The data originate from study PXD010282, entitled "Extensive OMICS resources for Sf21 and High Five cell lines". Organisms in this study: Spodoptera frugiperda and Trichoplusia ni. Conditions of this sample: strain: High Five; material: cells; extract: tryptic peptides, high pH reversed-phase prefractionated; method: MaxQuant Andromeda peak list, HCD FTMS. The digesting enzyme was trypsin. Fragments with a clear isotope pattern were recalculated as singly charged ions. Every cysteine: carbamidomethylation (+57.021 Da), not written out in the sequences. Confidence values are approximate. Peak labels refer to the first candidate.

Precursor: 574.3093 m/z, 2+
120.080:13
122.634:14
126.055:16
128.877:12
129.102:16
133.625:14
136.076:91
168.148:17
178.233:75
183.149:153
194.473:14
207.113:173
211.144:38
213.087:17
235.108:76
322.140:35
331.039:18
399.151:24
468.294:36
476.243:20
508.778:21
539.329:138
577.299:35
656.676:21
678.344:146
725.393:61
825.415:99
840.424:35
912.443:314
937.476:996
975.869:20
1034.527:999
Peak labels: {"y(4)": 468.29, "y(5)": 539.33, "y(7)": 725.39, "y(8)": 840.42, "y(9)": 937.48, "y(10)": 1034.53, "b(2)": 211.14, "a(2)": 183.15, "int PD": 213.09, "int PDAD": 399.15}
Candidate: LPPDADAPVPR (very strong)
PTMs: none
Backbone bonds with an ion: 6 of 10
Protein match: PAS domain-containing serine/threonine-protein kinase-like (LOC113496595, A0A7E5VTJ9)
Protein's organism: Trichoplusia ni
Order not shown by the fragments: A5-D6, P8-R11